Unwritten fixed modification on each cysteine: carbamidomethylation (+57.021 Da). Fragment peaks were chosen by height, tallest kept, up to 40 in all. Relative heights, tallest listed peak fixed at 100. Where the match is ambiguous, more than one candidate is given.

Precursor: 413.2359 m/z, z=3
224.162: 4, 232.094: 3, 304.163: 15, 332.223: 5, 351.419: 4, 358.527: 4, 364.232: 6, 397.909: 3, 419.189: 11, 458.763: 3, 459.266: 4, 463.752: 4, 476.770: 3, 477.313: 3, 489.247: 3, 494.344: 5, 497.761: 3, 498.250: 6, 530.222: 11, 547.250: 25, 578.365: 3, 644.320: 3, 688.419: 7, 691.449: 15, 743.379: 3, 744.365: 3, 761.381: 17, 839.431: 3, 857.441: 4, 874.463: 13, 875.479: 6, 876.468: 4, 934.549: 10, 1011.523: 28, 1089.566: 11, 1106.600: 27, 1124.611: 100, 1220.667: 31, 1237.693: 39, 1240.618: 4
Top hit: ILHIK[hydroxyisobutyryl]QDER
Reliability: highly likely, 90%
Could also be: none
Mods: hydroxyisobutyrylation on K5
Calculated monoisotopic mass: 1236.6826 Da
Backbone bonds with an ion: 7 of 8
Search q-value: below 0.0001
Matched peaks:
y2 304.163
b3 364.232
y3 419.189
b7-H2O(2+) 458.763
b7-NH3(2+) 459.266
b4 477.313
y4-NH3 530.222
y4 547.250
int. LHIK[hydroxyisobutyryl] 578.365
b5 691.449
y5-H2O 743.379
y5 761.381
y6-NH3 857.441
y6 874.463
b7 934.549
y7 1011.523
y8-H2O 1106.600
y8 1124.611
prec 1237.693

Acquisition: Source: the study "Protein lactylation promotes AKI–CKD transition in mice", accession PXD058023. The sample was prepared from Mus musculus. Conditions of this sample: material: kidney. Proteins were subjected to digestion with trypsin. Measurements were performed with timsTOF Pro as the instrument. Processing: isotope clusters collapsed and converted to charge 1; other peaks left as measured.